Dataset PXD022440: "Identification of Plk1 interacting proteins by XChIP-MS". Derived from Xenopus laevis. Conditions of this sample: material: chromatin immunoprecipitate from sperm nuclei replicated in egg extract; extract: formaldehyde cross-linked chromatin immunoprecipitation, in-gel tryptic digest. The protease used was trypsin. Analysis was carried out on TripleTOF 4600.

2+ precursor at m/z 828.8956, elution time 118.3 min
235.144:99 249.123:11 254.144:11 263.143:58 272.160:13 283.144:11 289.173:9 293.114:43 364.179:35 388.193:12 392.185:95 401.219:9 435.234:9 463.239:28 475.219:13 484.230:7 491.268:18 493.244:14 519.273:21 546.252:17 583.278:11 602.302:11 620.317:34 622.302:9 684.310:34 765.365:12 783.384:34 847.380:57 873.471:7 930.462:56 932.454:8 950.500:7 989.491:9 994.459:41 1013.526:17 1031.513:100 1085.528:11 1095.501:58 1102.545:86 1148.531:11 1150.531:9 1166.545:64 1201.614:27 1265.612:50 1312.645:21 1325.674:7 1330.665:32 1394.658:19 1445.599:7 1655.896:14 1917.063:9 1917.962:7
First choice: VYEVATFYTM[Oxidation]FNR
Posterior probability: 99%
Alternative assignments: n/a
Molecular formula: C77H109N17O22S
Calculated mass: 1655.7654 Da
Precursor error: +6.8 ppm
Observed mass: 1655.777 Da
Labelled peaks: 235.144 a2 | 263.143 b2 | 293.114 int. YE | 392.185 b3 | 519.273 y4-CH4SO | 583.278 y4 | 684.310 y5 | 783.384 y6-CH4SO | 847.380 y6 | 930.462 y7-CH4SO | 994.459 y7 | 1095.501 y8 | 1102.545 y9-CH4SO | 1148.531 y9-H2O | 1166.545 y9 | 1201.614 y10-CH4SO | 1265.612 y10 | 1330.665 y11-CH4SO | 1394.658 y11